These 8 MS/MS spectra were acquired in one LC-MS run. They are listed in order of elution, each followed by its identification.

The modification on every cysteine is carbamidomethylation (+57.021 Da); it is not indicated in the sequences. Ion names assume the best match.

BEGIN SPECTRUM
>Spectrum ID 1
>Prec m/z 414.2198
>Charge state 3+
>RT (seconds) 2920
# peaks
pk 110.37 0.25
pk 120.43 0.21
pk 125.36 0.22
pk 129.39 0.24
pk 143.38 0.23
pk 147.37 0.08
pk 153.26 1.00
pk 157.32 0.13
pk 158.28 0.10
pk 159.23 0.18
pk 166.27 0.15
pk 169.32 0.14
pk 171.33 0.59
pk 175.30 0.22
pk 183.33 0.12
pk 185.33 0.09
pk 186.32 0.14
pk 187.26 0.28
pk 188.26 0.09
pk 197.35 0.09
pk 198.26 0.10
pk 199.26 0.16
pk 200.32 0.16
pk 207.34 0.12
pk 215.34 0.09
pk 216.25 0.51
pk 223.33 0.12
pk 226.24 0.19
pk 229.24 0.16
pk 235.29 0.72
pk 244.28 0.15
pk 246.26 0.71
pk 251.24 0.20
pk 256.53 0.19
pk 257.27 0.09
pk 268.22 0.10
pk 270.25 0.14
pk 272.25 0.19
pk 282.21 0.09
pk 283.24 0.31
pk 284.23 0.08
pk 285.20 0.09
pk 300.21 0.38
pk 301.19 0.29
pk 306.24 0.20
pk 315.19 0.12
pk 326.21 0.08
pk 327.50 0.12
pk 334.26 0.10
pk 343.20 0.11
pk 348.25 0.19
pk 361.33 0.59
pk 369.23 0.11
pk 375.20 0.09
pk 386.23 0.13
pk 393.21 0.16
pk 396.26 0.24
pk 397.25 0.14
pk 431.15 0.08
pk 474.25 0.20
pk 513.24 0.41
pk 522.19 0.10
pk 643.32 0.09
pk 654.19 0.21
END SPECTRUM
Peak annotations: 169.32 b2; 175.30 y1; 197.35 b4++; 246.26 y2; 306.24 b3; 361.33 y3; 393.21 b4; 474.25 y4
Candidate peptides:
* (+26.02)-AAHSFNLLDAR, probability 85%

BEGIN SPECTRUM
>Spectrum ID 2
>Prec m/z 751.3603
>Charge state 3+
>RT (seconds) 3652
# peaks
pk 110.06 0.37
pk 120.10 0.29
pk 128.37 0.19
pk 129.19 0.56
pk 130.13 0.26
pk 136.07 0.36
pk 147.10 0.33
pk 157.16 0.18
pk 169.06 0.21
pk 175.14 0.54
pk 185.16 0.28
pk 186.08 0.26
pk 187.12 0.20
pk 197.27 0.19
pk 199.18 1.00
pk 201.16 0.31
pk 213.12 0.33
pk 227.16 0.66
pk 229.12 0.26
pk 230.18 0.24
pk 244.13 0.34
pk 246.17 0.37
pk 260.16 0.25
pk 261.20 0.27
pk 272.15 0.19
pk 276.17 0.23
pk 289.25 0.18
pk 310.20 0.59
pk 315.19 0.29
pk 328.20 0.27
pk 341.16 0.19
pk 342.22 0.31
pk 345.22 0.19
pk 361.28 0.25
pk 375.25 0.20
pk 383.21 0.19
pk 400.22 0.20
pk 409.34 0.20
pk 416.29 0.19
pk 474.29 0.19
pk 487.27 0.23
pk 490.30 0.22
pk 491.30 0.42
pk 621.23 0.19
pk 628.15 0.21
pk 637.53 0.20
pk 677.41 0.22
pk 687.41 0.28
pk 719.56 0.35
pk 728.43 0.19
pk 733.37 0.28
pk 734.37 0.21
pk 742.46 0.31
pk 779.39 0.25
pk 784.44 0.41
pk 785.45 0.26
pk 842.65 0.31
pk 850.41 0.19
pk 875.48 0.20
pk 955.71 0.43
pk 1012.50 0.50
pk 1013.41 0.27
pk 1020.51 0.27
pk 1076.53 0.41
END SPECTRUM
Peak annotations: 110.06 immonium H; 120.10 immonium F; 157.16 y1-H2O; 175.14 y1; 199.18 a2; 227.16 b2; 244.13 y4++; 342.22 b3; 383.21 y3-NH3; 400.22 y3; 487.27 y4; 490.30 b9-H2O++; 628.15 y10++; 637.53 y16+++; 779.39 b7-H2O; 784.44 y6; 785.45 y6 iso1; 842.65 y14++; 955.71 y16++; 1020.51 y8
Candidate peptides:
* LLDPEDNSLSFHVCHSPQR as its M+1 isotope, probability 98%

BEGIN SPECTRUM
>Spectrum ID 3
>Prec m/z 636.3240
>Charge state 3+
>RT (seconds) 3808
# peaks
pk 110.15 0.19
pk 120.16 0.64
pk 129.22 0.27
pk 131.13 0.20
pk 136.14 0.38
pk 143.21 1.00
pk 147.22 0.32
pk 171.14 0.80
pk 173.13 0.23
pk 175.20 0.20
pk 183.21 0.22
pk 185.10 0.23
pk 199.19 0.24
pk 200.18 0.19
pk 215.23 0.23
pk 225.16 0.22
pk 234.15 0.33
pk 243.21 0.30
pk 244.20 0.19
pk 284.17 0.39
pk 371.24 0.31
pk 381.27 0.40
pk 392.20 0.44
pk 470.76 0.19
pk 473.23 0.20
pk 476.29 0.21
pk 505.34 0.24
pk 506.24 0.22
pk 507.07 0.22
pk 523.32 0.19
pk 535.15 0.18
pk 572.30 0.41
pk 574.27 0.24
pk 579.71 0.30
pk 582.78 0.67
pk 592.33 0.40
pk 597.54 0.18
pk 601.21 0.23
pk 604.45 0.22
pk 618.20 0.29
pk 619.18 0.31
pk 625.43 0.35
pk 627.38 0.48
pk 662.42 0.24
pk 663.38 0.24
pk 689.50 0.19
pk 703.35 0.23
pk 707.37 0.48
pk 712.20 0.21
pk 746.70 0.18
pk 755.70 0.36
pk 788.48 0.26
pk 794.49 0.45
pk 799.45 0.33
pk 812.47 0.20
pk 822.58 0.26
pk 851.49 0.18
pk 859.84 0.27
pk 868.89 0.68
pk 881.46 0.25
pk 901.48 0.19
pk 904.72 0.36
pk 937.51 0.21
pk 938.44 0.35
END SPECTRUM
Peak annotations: 110.15 immonium H; 120.16 immonium F; 143.21 a2; 147.22 y1; 171.14 b2; 234.15 y2; 284.17 b3; 392.20 y4; 476.29 b9-H2O++; 505.34 y5; 579.71 y17+++; 592.33 y6; 703.35 y14-H2O++; 707.37 y7; 712.20 y14++; 755.70 y15++; 794.49 y8; 812.47 y16++; 822.58 b8; 868.89 y17++; 881.46 y9; 904.72 y18++; 938.44 y10
Candidate peptides:
* VALLSHSNFGSSN(+0.98)SLSASK, probability 99%

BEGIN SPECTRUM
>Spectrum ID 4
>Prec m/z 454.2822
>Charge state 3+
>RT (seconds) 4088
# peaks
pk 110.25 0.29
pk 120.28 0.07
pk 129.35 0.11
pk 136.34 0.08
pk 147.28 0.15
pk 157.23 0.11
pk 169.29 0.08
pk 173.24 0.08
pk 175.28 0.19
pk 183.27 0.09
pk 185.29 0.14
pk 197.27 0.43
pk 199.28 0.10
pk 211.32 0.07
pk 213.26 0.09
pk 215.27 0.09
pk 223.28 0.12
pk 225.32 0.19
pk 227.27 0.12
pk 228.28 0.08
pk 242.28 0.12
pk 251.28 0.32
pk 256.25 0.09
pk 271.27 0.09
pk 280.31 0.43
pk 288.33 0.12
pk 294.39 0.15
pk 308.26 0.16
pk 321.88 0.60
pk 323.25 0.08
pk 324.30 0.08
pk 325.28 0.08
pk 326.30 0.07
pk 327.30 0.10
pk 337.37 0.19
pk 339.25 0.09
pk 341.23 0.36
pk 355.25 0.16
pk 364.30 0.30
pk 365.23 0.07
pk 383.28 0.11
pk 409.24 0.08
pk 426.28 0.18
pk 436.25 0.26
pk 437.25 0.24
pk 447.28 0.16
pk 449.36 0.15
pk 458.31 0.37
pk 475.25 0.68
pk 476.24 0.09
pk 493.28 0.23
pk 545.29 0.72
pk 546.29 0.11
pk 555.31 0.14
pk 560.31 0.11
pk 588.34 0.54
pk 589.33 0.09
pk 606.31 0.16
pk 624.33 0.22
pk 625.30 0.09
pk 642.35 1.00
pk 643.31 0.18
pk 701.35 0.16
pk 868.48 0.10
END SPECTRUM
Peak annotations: 288.33 y2; 321.88 y6++; 383.28 y3-H2O; 409.24 b7++; 458.31 y4; 475.25 b4-H2O; 476.24 b4-H2O iso1; 493.28 b4; 545.29 y5; 546.29 y5 iso1; 560.31 y10++; 588.34 b5-H2O; 589.33 b5-H2O iso1; 606.31 b5; 642.35 y6; 643.31 y6 iso1; 868.48 y8
Candidate peptides:
* (+42.01)-TVLHLIPSGILR, probability 85%

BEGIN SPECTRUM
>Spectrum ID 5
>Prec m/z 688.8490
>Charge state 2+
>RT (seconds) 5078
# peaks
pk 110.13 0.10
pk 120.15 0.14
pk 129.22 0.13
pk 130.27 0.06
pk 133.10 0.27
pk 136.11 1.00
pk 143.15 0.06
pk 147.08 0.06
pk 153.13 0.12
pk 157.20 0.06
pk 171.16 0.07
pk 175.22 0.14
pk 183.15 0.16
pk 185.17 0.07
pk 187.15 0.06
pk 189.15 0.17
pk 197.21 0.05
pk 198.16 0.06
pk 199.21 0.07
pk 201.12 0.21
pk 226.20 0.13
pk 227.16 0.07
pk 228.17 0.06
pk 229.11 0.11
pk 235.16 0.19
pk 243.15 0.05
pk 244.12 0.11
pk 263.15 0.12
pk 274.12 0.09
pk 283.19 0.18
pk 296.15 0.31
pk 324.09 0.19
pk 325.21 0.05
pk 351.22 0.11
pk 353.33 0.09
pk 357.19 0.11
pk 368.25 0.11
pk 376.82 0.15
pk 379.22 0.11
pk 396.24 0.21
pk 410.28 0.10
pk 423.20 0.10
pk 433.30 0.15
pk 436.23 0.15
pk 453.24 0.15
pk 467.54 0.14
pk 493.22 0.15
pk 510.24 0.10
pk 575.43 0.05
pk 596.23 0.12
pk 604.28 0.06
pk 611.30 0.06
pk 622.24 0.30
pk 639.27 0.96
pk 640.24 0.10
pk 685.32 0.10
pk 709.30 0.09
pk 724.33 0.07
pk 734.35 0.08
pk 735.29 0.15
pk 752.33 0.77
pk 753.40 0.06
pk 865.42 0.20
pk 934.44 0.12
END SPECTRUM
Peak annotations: 136.11 immonium Y; 171.16 y2-H2O; 189.15 y2; 198.16 a2; 226.20 b2; 283.19 b3; 368.25 a4; 379.22 b4-NH3; 396.24 b4; 436.23 b5-NH3; 453.24 b5; 493.22 b6-NH3; 510.24 b6; 611.30 a7; 622.24 b7-NH3; 639.27 b7; 640.24 b7 iso1; 724.33 a8; 734.35 b8-H2O; 735.29 b8-NH3; 752.33 b8; 753.40 b8 iso1; 865.42 b9
Candidate peptides:
* (+26.02)-QAGLGGEIICYVA, probability 90%

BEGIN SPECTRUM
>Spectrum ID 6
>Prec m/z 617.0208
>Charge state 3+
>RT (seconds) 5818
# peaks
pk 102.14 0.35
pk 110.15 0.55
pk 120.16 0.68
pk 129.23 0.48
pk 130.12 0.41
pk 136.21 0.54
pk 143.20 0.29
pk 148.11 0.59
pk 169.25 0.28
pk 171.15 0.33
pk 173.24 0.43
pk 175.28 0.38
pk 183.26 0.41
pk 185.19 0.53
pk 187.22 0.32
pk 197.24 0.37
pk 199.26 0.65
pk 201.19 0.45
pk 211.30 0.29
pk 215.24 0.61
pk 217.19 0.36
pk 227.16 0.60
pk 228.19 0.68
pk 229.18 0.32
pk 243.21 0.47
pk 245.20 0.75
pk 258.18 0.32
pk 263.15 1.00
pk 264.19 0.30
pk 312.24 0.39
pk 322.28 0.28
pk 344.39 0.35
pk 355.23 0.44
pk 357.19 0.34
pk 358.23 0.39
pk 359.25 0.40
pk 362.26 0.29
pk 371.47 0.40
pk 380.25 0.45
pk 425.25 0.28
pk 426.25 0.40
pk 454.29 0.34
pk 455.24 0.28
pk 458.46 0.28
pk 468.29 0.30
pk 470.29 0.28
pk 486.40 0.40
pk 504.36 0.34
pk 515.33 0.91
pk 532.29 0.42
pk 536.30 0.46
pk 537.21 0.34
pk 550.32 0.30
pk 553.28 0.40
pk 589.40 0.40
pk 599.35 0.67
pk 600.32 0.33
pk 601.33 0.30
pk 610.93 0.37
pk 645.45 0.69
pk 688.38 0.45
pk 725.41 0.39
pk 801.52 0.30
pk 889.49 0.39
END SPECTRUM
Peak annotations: 102.14 a1; 110.15 immonium H; 215.24 a2; 243.21 b2; 362.26 b3-H2O; 380.25 b3; 486.40 y9++; 550.32 b5; 610.93 precursor-H2O+++; 688.38 y6; 801.52 y7
Candidate peptides:
* EIHVALLTGLLSHIGM(+15.99)K as its M+1 isotope, probability 98%

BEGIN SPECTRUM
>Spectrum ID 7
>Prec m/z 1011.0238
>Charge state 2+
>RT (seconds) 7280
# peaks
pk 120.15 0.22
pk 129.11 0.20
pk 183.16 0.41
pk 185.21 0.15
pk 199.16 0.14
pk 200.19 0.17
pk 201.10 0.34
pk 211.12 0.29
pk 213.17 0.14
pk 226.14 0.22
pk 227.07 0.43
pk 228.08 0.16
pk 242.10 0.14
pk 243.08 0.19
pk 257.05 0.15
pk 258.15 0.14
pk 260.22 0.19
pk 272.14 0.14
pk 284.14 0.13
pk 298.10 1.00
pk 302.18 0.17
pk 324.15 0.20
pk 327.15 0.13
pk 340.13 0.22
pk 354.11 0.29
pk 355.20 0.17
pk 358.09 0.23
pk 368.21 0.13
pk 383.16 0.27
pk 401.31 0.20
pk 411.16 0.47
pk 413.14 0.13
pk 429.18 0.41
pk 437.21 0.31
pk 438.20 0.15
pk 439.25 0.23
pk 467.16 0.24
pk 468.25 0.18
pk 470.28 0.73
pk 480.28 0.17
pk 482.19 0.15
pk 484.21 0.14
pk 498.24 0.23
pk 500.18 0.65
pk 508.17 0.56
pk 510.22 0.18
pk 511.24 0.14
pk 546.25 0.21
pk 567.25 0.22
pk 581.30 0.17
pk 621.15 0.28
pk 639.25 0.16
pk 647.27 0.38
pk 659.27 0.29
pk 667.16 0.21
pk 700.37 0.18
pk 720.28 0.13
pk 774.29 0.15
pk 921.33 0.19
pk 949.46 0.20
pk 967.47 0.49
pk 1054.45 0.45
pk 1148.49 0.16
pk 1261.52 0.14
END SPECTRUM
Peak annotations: 120.15 immonium F; 243.08 b2; 340.13 b3-H2O; 358.09 b3; 411.16 b4-H2O; 429.18 b4; 482.19 b5-H2O; 500.18 b5; 546.25 y5; 647.27 b6; 659.27 y6; 774.29 y7; 921.33 y8; 1148.49 y10; 1261.52 y11
Candidate peptides:
* (+42.01)-VTDAAFIINLFDLGGEQR, probability 90%

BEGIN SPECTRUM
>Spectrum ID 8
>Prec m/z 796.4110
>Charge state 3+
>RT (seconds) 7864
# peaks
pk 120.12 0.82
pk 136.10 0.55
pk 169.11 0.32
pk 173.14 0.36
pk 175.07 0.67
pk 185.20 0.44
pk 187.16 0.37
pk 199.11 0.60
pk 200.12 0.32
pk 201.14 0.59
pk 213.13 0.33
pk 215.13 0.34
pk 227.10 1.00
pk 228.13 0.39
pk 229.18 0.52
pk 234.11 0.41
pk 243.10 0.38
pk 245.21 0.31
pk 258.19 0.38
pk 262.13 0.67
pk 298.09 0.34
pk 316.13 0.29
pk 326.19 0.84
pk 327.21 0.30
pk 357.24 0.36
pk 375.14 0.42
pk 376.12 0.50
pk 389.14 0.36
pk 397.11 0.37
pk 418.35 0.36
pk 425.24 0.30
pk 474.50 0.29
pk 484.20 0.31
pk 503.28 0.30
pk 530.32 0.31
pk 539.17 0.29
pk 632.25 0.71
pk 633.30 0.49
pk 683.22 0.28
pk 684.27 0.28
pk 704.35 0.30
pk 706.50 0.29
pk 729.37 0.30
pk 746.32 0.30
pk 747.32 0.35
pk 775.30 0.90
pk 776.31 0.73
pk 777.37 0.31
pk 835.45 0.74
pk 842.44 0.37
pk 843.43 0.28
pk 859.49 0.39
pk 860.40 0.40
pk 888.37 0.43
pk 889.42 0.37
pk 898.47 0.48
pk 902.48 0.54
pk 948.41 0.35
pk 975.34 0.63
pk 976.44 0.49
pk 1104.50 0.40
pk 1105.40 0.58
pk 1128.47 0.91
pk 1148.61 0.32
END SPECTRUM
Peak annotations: 120.12 immonium F; 175.07 y1; 234.11 a2; 262.13 b2; 375.14 y3; 376.12 b3; 503.28 y4; 632.25 y5; 746.32 b7; 775.30 y6; 859.49 b8; 888.37 y7; 975.34 y8; 976.44 y8 iso1; 1104.50 y9
Candidate peptides:
* NFNLSGLLPEVVESIE(+14.02)EQAER, probability 85%

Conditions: The material is from Salmonella phage SPN3US. Cells pelleted, boiled in SDS buffer, separated on 12% SDS-PAGE, each lane cut into six slices, reduced (TCEP), alkylated (iodoacetamide), trypsin digested in gel; HPLC-ESI-MS/MS on Orbitrap Fusion Lumos. Conditions of this sample: material: cells; medium: M9CA medium with glucose. The protease used was trypsin. MS/MS acquired on Orbitrap Fusion Lumos. Fragments were measured at unit resolution, so match them within 0.5 m/z.